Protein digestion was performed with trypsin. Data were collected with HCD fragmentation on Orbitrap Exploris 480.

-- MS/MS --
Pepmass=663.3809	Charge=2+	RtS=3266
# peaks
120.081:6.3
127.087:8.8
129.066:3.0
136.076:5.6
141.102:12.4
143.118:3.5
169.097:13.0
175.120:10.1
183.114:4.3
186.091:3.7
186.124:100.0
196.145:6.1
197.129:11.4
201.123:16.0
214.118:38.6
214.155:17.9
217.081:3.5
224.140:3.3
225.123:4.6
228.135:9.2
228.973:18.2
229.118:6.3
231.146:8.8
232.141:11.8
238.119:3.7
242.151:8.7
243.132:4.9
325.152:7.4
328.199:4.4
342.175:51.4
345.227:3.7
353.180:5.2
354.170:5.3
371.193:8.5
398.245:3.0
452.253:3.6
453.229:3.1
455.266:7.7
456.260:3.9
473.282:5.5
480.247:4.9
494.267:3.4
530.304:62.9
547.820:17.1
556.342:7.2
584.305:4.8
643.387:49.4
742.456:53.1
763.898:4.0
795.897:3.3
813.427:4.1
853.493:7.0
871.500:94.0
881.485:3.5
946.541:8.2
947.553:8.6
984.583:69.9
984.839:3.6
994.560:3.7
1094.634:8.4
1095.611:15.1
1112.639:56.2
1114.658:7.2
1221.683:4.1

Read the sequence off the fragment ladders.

Precursor at m/z 663.3809 and 2+, hence neutral mass 1324.747 Da.

From the C-terminus, the y series, with water plus one proton (19.018) as its origin:
y1 175.120: +156.102 = R
y2 232.141: +57.021 = G
y3 345.227: +113.086 = L/I
y4 473.282: +128.055 = Q
y5 530.304: +57.022 = G
y6 643.387: +113.083 = L/I
y7 742.456: +99.069 = V
y8 871.500: +129.044 = E
y9 984.583: +113.083 = L/I
y10 1112.639: +128.056 = Q
Subtract the last y ion from the whole peptide (MH+): 213.12 = possibly G + R, or N + V (order not shown)

b ladder, starting at 1.007 for a proton, read from the N-terminus:
b2 214.118: +213.111 = possibly G + R, or N + V (order not shown)
b3 342.175: +128.057 = Q
b4 455.266: +113.091 = L/I
b5 584.305: +129.039 = E
b ion 1094.634: +510.329 = an open gap
End of the b ladder to MH+ - H2O: 213.11 = possibly G + R, or N + V (order not shown)

That gives {213.111}QLEVLGQLGR; these steps do not settle the rest. I and L are not distinguished.

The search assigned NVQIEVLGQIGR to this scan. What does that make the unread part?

213.111 Da is NV, whose residues add up to 213.111.
The peptide's calculated mass is 1324.746 Da.

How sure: 0.99
Peak labels:
175.120  y1
186.124  a2
201.123  internal EV-CO
214.118  b2
214.155  internal QI-CO
225.123  internal IE-H2O
228.135  internal VQ
229.118  internal EV
232.141  y2
242.151  internal QI
243.132  internal IE
325.152  b3-NH3
328.199  y3-NH3
342.175  b3
345.227  y3
353.180  internal QIE-H2O
371.193  internal QIE
455.266  b4
456.260  y4-NH3
473.282  y4
530.304  y5
547.820  y10-H2O^2
584.305  b5
643.387  y6
742.456  y7
871.500  y8
984.583  y9
1094.634  b10
1095.611  y10-NH3
1112.639  y10